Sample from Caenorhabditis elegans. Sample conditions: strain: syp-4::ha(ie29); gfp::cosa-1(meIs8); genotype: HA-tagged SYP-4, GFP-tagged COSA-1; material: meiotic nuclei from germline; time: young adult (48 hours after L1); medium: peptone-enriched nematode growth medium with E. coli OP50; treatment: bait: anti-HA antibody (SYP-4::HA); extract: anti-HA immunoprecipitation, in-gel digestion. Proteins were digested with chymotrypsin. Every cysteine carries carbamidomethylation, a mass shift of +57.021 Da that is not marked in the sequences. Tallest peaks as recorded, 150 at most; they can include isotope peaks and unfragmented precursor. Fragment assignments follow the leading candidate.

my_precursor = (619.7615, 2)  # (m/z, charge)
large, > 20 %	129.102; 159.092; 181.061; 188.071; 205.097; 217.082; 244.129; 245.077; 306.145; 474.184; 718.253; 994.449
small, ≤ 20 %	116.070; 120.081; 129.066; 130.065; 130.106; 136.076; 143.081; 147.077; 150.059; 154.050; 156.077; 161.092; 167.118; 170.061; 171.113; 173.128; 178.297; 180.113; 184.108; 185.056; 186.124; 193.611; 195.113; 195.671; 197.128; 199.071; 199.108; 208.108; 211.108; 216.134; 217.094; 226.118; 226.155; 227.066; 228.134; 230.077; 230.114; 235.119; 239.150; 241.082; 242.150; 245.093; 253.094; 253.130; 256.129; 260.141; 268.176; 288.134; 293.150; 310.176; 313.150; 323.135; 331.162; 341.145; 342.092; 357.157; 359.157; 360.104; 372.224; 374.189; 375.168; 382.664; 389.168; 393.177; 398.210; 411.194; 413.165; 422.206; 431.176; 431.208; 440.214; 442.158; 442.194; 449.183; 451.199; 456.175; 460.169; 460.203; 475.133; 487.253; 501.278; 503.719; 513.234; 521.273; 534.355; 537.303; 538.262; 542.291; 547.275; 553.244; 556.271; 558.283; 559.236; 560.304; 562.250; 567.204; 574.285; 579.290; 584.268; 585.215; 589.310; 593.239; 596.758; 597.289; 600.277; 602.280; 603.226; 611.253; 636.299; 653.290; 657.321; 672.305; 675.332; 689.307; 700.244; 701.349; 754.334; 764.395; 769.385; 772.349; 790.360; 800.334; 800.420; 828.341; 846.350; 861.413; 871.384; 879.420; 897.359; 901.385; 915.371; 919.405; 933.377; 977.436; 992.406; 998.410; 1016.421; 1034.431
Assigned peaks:
- 205.097: y(1)
- 306.145: y(2)
- 393.177: y(3)
- 521.273: y(4)
- 636.299: y(5)
- 764.395: y(6)
- 879.420: y(7)
- 440.214: y(7)^2
- 994.449: y(8)
- 562.250: y(9)^2
- 245.077: b(2)
- 360.104: b(3)
- 475.133: b(4)
- 603.226: b(5)
- 718.253: b(6)
- 846.350: b(7)
- 933.377: b(8)
- 1034.431: b(9)
- 288.134: y(2)-H2O
- 375.168: y(3)-H2O
- 374.189: y(6)-NH3^2
- 861.413: y(7)-H2O
- 431.208: y(7)-H2O^2
- 553.244: y(9)-H2O^2
- 227.066: b(2)-H2O
- 342.092: b(3)-H2O
- 585.215: b(5)-H2O
- 700.244: b(6)-H2O
- 828.341: b(7)-H2O
- 915.371: b(8)-H2O
- 1016.421: b(9)-H2O
- 217.082: a(2)
- 611.253: precursor-NH3^2
- 216.134: internal KS
- 244.129: internal DK
- 313.150: internal DKS-H2O
- 331.162: internal DKS
- 359.157: internal DDK
- 372.224: internal KDK
- 474.184: internal DDKD
- 487.253: internal DKDK
- 159.092: imm(W)
Assignment: DEDDKDKSTW
Assignment confidence: very high, 99%
Mods: none | Monoisotopic mass: 1237.5099 Da | Share of listed intensity explained: 44% | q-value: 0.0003 | Taxon: Caenorhabditis elegans